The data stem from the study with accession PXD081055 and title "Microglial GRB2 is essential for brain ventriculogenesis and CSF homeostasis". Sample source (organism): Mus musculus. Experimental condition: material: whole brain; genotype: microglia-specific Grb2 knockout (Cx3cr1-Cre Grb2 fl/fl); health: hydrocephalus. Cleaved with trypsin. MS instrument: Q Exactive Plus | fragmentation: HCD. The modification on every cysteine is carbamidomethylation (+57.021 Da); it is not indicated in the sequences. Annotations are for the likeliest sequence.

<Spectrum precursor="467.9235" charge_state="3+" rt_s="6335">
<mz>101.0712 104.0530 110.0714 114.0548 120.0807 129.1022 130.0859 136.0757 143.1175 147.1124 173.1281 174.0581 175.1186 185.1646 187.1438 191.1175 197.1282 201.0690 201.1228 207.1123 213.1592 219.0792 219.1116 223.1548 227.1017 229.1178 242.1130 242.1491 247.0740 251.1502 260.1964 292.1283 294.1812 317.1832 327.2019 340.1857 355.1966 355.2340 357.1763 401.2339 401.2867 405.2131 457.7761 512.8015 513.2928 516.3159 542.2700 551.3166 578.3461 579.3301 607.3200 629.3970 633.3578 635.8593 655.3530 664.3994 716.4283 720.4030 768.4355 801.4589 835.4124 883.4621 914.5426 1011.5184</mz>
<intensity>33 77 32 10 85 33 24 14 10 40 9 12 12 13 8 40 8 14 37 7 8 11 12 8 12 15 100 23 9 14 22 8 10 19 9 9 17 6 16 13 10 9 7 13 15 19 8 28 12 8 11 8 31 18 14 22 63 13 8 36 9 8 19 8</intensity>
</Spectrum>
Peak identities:
* 101.0712 = imm. Q
* 104.0530 = imm. M
* 110.0714 = imm. H
* 129.1022 = y1-H2O
* 130.0859 = y1-NH3
* 136.0757 = imm. Y
* 147.1124 = y1
* 219.0792 = a2
* 247.0740 = b2
* 260.1964 = y2
* 355.2340 = int(LQL)
* 357.1763 = int(DLQ)
* 401.2339 = y6^2
* 405.2131 = int(IYQ)
* 457.7761 = y7^2
* 513.2928 = y8-NH3^2
* 542.2700 = int(HIYQ)
* 551.3166 = y4
* 578.3461 = y9^2
* 635.8593 = y10^2
* 664.3994 = y5
* 801.4589 = y6
* 914.5426 = y7
Rank 1: MDLQLHIYQLK 99%
Formula: C64H104N16O17S
Theoretical neutral mass: 1400.7486 Da
Mass error: +0.0 ppm
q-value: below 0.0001
Source protein: Calcium-dependent secretion activator 1 (Cadps, Q80TJ1)
Location: 1279-1289
Measured neutral mass: 1400.749 Da